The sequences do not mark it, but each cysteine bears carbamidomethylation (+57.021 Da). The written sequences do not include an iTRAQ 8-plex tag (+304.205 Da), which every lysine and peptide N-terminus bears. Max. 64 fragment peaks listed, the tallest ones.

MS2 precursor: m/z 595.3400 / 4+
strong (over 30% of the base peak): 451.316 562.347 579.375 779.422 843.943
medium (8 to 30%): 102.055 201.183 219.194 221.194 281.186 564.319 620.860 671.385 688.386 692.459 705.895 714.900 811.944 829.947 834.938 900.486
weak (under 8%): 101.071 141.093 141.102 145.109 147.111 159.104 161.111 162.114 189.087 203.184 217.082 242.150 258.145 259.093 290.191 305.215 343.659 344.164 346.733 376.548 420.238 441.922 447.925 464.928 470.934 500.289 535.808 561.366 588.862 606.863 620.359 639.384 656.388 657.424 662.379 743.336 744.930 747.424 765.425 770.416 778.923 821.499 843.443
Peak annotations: b10^2+ 843.94; y1 451.32; b9^2+ 779.42; y2 579.38; y2-17 562.35; b6^2+ 620.86; b7^2+ 671.39; b5^2+ 564.32; Imm-E 102.06; y3 692.46; b8^2+ 714.90; b11^2+ 900.49; b8-18^2+ 705.90; b10-18^2+ 834.94; b7-18^2+ 662.38; b9-18^2+ 770.42; b4^2+ 535.81; y2^2+ 290.19; y2-18 561.37; b1 420.24; Imm-Q 101.07; int(EE) 259.09; int(SE) 217.08; b3^2+ 500.29; tag ion 305.22; int(LQ) 242.15; y4 821.50; y3^2+ 346.73; int(TS) 189.09
Match: DKM[Oxidation]AGLTSEELQK
Chance of being right: 0.99
Modifications: oxidation on M3
Chemical formula: C81[13C]21H176N25[15N]3O33S
Precursor mass error: +0.8 ppm
Matched intensity: 70%
Bond coverage: 11 of 12
Neutral mass: 2377.331 Da
Order not shown by the fragments: K2-M3

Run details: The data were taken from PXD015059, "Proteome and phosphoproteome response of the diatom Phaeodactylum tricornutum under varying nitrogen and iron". The sample under study is from Phaeodactylum tricornutum. Sample conditions: material: cells; fraction: fraction 1. Source instrument: LTQ Orbitrap Velos.